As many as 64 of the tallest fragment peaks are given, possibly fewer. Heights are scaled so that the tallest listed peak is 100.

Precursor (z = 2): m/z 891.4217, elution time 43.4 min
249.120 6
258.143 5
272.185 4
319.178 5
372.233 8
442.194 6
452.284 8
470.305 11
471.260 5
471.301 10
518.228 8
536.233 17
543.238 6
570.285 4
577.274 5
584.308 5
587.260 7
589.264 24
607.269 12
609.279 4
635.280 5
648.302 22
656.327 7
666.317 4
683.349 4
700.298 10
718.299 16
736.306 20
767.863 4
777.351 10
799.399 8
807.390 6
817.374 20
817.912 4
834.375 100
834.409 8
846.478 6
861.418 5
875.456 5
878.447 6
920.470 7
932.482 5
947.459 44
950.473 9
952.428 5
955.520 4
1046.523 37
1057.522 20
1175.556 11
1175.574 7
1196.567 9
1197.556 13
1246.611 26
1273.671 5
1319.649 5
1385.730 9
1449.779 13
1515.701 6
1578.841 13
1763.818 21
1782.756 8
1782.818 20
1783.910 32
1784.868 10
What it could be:
#1 TFTDAAEVIGEAWESR [99%]
Bonds covered: 9 of 15
Protein: Methionine--tRNA ligase (metG, Q8X7E7)
Organism: Escherichia coli
Observed mass: 1780.829 Da
Ion assignments: y7 834.38; y8 947.46; y9 1046.52; y11 1246.61; b6-H2O 589.26; y5 648.30; b8-H2O 817.37; b7 736.31; b5 536.23; b7-H2O 718.30; b6 607.27; y6 777.35; b5-H2O 518.23; y10 1175.57; y14-H2O 1515.70; b2 249.12; y4 577.27

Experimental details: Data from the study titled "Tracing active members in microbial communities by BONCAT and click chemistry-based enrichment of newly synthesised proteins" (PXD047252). The study covers Saccharomyces cerevisiae and Escherichia coli str. K-12 substr. W3110. Experimental condition: extract: newly synthesised protein eluate (amino acid-blocked streptavidin beads). The protease here was trypsin. MS/MS acquired on Bruker Daltonics timsTOF series.